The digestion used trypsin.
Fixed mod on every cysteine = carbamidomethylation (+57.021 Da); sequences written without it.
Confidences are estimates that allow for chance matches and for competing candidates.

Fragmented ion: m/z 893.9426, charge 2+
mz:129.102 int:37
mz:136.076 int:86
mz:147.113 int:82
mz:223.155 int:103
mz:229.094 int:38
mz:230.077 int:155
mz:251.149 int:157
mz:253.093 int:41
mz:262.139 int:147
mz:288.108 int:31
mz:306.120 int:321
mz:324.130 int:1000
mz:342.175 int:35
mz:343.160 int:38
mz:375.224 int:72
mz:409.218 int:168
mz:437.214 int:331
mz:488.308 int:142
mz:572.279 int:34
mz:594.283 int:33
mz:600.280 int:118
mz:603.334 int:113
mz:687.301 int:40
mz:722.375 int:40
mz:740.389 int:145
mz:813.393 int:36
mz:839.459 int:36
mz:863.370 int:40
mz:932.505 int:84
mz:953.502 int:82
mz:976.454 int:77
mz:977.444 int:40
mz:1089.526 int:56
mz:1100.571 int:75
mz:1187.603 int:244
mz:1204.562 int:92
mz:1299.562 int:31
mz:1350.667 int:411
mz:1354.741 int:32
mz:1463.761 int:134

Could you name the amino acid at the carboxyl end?
Lysine (K)

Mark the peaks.
y1-18 = 129.10 | Imm-Y = 136.08 | y1 = 147.11 | int(HL-28) = 223.16 | int(HL) = 251.15 | int(HD) = 253.09 | y2 = 262.14 | b3-18 = 306.12 | b3 = 324.13 | y3 = 375.22 | a4 = 409.22 | b4 = 437.21 | y4 = 488.31 | a5 = 572.28 | b5 = 600.28 | y5 = 603.33 | y6-18 = 722.38 | y6 = 740.39 | y7 = 839.46 | y8 = 953.50 | y9 = 1100.57 | y10 = 1187.60 | b11 = 1299.56 | y11 = 1350.67 | y12 = 1463.76

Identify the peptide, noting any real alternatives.
1. GEHLYSFNVHDLLDK - 99%

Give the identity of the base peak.
Peak at m/z 324.130, assigned b3: the first 3 residues (GEH), charge 1+.